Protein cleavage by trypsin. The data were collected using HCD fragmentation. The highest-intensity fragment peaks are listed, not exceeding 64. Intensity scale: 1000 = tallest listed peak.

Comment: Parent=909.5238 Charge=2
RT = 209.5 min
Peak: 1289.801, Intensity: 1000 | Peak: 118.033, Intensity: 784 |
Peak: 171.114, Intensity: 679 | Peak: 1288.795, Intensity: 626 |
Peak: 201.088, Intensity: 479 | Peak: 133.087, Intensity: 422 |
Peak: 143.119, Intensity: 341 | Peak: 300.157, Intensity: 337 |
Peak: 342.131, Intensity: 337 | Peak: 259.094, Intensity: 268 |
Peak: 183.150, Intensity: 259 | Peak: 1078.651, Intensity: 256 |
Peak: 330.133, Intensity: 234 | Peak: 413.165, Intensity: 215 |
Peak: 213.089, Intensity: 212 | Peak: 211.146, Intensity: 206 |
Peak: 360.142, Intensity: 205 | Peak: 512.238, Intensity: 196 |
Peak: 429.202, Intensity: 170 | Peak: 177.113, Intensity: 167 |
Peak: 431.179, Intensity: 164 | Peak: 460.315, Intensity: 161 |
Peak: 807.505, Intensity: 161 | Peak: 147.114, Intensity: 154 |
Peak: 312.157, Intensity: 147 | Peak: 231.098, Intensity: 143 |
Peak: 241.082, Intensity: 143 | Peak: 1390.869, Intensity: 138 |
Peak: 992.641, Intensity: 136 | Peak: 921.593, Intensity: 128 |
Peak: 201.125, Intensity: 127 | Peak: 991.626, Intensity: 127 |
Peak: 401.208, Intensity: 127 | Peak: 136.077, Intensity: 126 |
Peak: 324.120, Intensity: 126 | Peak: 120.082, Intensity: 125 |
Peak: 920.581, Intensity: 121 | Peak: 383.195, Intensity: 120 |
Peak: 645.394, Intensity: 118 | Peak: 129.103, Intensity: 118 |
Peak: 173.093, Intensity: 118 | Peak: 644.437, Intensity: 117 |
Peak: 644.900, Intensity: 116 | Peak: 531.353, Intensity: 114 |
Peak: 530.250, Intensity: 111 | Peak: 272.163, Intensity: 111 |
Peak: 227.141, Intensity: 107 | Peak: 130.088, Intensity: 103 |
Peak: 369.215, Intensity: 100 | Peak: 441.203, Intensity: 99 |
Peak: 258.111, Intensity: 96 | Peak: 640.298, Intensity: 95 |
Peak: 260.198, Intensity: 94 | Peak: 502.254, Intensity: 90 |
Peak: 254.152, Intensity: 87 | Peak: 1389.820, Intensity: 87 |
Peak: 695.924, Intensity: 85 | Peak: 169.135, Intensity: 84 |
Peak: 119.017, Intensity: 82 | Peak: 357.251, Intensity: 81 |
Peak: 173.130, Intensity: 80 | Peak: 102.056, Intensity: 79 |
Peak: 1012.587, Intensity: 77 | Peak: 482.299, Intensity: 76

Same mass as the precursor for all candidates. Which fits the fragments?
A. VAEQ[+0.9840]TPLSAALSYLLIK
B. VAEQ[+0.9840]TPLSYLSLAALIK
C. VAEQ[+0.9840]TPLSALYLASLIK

C

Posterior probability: 99%
Fragment matches: {"102.056": "immonium E", "129.103": "y1-H2O", "130.088": "y1-NH3", "136.077": "immonium Y", "143.119": "a2", "147.114": "y1", "171.114": "b2", "260.198": "y2", "272.163": "a3", "300.157": "b3", "330.133": "internal AEQ[+0.9840]", "342.131": "internal EQ[+0.9840]T-H2O", "360.142": "internal EQ[+0.9840]T", "369.215": "internal PLSA", "401.208": "a4", "429.202": "b4", "431.179": "internal AEQ[+0.9840]T", "460.315": "y4", "482.299": "internal PLSAL", "502.254": "a5", "512.238": "b5-H2O", "530.250": "b5", "531.353": "y5", "644.437": "y6", "644.900": "y12 2+", "807.505": "y7", "920.581": "y8", "921.593": "y8 isotope", "991.626": "y9", "1078.651": "y10", "1288.795": "y12"}